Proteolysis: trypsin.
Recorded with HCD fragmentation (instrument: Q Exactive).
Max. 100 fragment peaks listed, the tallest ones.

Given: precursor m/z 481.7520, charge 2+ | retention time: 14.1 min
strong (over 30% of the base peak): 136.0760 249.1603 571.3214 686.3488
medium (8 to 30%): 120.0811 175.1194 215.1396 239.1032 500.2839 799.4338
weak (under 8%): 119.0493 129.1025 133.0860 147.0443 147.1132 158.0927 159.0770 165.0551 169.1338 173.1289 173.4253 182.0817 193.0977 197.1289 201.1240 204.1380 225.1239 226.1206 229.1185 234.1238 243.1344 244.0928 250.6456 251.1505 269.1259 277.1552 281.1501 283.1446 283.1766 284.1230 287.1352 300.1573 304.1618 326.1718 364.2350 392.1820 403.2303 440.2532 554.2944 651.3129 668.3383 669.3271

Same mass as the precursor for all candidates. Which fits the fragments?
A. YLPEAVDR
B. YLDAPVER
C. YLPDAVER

B

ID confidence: 99%
Fragment ions:
ion	m/z
imm. Y	136.0760
y1-NH3	158.0927
internal PV-CO	169.1338
y1	175.1194
internal PV	197.1289
internal LD-CO	201.1240
internal LD	229.1185
a2	249.1603
y4++	250.6456
b2	277.1552
internal DAP	284.1230
y2-NH3	287.1352
internal LDA	300.1573
y2	304.1618
internal PVE	326.1718
b3	392.1820
y3	403.2303
y4	500.2839
y5-NH3	554.2944
y5	571.3214
y6-H2O	668.3383
y6-NH3	669.3271
y6	686.3488
y7	799.4338